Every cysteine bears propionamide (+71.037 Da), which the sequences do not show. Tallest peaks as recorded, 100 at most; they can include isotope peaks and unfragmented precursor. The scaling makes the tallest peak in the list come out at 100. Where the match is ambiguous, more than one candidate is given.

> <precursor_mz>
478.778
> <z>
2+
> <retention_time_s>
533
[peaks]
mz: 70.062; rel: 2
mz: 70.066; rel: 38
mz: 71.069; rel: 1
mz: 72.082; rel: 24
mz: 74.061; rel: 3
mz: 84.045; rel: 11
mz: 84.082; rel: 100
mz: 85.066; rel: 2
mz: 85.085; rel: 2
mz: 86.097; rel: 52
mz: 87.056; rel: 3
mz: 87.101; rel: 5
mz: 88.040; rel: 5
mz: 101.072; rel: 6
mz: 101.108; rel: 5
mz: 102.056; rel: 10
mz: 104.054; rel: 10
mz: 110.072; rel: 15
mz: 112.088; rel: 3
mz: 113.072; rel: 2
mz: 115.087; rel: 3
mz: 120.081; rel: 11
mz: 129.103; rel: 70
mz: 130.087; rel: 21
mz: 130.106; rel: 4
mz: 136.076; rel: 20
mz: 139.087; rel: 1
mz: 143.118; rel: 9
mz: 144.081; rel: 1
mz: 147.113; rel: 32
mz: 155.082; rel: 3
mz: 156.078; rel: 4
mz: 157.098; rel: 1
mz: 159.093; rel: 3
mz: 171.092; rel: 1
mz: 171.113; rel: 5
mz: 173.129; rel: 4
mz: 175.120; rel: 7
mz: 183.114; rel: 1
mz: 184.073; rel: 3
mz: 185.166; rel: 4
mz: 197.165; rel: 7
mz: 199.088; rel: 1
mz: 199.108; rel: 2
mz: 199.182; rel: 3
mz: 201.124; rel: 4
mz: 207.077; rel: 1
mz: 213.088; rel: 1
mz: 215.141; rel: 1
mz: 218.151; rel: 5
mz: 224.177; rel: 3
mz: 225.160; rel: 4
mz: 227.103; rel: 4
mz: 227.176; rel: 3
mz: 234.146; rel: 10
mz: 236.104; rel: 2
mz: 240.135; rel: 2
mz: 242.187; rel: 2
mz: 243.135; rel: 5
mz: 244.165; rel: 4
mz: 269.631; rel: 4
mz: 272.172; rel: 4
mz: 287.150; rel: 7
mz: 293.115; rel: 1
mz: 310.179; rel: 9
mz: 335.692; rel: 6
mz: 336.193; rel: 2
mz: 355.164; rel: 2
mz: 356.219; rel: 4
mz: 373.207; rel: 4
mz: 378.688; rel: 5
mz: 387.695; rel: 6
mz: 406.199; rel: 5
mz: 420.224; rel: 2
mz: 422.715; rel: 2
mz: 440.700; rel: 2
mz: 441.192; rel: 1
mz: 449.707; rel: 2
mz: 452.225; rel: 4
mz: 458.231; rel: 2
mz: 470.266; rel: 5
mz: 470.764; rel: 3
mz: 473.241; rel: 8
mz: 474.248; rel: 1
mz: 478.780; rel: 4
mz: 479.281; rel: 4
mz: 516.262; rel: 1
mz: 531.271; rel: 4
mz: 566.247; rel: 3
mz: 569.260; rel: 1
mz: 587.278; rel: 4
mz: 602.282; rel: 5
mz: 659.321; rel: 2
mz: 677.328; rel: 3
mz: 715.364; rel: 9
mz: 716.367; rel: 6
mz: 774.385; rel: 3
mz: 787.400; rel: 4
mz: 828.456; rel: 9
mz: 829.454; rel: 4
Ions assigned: y1+ at 147.113, y2+ at 310.179, y3+ at 473.241, y4+ at 602.282, y5+ at 715.364, y6+ at 828.456, b2+ at 242.187, y1-H2O+ at 129.103, y1-NH3+ at 130.087, b2-H2O+ at 224.177, b2-NH3+ at 225.160, b4-NH3++ at 234.146, a1+ at 101.108, prec-NH3++ at 470.266, prec++ at 478.780, internal-LIE at 356.219, internal-IEY at 406.199, internal-IEYY at 569.260, imm. E-H2O at 84.045, imm. K-NH3 at 84.082, imm. L/I at 86.097, imm. E at 102.056, imm. Y at 136.076, imm. K-NH3 isotope at 85.085, imm. L/I isotope at 87.101, y1-H2O+ isotope at 130.106, prec-NH3++ isotope at 470.764, y3+ isotope at 474.248, prec++ isotope at 479.281, y5+ isotope at 716.367, y6+ isotope at 829.454
Peptide: KLIEYYK, probability 99%
Elemental formula: C47H73N9O12; Explained intensity: 59%; Bonds covered: 6 of 6; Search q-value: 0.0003; Measured neutral mass: 955.541 Da; Order not fixed by the main ion series: none

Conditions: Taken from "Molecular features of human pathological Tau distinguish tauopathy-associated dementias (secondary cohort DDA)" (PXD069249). Organism(s): Homo sapiens. Recorded for this sample: material: brain tissue, Brodmann area 39; extract: sarkosyl-insoluble fraction; clinical group: progressive supranuclear palsy. Protease for the digest: trypsin. Spectra were recorded on Q Exactive HF using HCD fragmentation.